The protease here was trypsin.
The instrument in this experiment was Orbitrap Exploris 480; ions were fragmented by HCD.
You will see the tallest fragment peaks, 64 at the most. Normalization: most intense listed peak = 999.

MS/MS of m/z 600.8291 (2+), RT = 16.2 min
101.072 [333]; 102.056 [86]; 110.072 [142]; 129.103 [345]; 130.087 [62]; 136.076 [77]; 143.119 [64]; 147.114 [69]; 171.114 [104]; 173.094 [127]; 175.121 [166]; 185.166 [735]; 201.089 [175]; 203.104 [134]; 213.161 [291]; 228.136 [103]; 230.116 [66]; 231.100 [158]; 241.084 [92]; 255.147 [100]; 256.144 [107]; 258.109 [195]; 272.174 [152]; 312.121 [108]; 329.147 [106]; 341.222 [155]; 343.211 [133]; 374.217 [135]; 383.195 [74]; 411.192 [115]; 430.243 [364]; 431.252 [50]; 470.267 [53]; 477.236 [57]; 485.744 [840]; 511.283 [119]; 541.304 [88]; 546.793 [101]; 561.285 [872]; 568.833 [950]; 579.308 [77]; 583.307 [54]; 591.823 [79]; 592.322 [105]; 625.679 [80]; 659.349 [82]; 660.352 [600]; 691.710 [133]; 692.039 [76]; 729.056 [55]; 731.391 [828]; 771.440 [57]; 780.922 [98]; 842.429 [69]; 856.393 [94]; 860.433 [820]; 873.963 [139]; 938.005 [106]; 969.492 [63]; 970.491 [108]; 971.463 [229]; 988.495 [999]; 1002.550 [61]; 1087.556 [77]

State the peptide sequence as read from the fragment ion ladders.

The neutral mass of the precursor (m/z 600.8291, 2+) is 1199.644 Da.

For the y series, read from the C-terminus and start from water plus a proton (19.018):
y1 175.121: +156.103 = R
y2 272.174: +97.053 = P
y3 343.211: +71.037 = A
y4 430.243: +87.032 = S
y5 561.285: +131.042 = M
y6 660.352: +99.067 = V
y7 731.391: +71.039 = A
y8 860.433: +129.042 = E
y9 988.495: +128.062 = Q
y10 1087.556: +99.061 = V
Gap from the last y ion to MH+: 113.09 = L/I

From the N-terminus, the b series, with one proton (1.007) as its origin:
b2 213.161: +212.154 = possibly L/I + V (order not shown)
b3 341.222: +128.061 = Q
b4 470.267: +129.045 = E
b5 541.304: +71.037 = A

Record: peptide LVQEAVMSAPR, matched; mass 1199.633 Da, calculated. These steps cannot tell L from I.

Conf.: secure, 99%
Peak annotations: y9 (988.495); y5 (561.285); y9-H2O++ (485.744); y7 (731.391); y8 (860.433); a2 (185.166); y6 (660.352); y4 (430.243); imm. Q (101.072); b2 (213.161); y9-NH3 (971.463); int. QE (258.109); int. EA (201.089); y1 (175.121); b3 (341.222); y2 (272.174); y3 (343.211); int. EA-CO (173.094); y9-H2O (970.491); int. QEA (329.147); precursor-NH3++ (592.322); int. AV (171.114); int. VQ (228.136); y2-NH3 (255.147); b5 (541.304); imm. E (102.056); precursor-H2O++ (591.823); y10 (1087.556); y8-H2O (842.429); int. QE-CO (230.116); int. AV-CO (143.119); b4 (470.267)